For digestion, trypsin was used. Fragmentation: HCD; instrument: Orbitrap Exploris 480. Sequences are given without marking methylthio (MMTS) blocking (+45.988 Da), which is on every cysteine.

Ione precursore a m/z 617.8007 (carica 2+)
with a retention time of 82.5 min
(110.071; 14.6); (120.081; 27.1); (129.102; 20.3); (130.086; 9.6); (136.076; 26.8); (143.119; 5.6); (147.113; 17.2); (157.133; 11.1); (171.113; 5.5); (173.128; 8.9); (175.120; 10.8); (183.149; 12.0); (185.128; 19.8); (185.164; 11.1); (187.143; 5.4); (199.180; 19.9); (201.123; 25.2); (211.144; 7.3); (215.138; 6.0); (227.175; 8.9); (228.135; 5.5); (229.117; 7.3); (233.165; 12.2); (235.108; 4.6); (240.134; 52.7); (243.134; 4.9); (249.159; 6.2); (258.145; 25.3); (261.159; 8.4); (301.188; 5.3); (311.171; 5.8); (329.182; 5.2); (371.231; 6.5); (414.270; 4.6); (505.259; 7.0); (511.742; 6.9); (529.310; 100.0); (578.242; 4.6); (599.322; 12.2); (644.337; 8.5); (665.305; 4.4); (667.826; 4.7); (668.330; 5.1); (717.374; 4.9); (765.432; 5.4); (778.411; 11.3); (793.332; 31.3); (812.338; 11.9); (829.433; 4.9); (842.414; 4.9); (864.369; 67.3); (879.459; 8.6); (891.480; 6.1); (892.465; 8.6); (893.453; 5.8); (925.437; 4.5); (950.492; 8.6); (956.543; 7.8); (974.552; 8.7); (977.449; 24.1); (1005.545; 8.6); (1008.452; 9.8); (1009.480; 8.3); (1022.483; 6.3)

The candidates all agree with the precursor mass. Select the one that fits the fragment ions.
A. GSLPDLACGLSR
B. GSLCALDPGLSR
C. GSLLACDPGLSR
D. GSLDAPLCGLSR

C, which is GSLLACDPGLSR.

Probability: 99%
Assignments:
* 175.120 = y1
* 240.134 = b3-H2O
* 258.145 = b3
* 371.231 = b4
* 529.310 = y5
* 644.337 = y6
* 793.332 = y7
* 864.369 = y8
* 977.449 = y9